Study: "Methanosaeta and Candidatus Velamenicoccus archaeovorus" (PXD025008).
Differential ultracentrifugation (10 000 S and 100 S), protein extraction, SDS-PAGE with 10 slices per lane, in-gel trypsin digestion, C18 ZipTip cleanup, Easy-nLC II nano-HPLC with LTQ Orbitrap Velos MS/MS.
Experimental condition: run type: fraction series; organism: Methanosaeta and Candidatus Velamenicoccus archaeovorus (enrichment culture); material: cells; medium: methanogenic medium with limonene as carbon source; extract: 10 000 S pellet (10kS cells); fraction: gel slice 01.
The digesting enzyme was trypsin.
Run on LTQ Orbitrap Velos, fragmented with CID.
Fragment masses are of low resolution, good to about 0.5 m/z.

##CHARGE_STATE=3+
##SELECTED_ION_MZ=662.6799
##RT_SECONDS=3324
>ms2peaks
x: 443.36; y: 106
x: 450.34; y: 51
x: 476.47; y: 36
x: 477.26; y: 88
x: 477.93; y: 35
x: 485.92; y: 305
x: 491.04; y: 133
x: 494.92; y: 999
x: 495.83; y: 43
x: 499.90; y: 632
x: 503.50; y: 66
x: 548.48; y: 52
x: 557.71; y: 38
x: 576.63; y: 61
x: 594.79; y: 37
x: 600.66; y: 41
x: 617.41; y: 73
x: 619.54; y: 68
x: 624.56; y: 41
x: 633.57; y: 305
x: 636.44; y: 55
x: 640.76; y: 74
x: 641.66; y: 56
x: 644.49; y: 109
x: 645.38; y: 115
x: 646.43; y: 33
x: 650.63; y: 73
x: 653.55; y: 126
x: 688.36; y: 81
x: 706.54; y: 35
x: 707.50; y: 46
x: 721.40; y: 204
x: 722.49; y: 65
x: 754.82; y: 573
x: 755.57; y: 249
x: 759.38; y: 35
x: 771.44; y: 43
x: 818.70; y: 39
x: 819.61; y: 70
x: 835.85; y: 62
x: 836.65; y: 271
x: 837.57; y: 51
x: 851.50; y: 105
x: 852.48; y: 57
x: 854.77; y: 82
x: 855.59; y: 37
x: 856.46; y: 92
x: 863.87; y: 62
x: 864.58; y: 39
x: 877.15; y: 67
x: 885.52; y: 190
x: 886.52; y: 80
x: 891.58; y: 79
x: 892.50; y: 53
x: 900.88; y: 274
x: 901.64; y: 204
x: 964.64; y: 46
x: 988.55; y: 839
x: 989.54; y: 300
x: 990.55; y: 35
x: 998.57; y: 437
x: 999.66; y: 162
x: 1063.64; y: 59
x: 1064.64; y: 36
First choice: VREGSLENIPGIGMDLASK
Posterior probability: 0.90
Molecular formula: C84H144N24O29S | Calculated monoisotopic mass: 1985.0252 Da | Error: -3.7 ppm | Intensity explained: 56% | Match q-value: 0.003
Fragment annotation:
494.92 → y10++
988.55 → y10
499.90 → b9++
998.57 → b9
485.92 → y10-H2O++
633.57 → b12++
989.54 → y10 isotope
721.40 → y7
885.52 → b8
999.66 → b9 isotope
491.04 → b9-H2O++
443.36 → b8++
886.52 → b8 isotope
891.58 → y9
877.15 → b17++
722.49 → y7 isotope
892.50 → y9 isotope
548.48 → b10++
771.44 → b7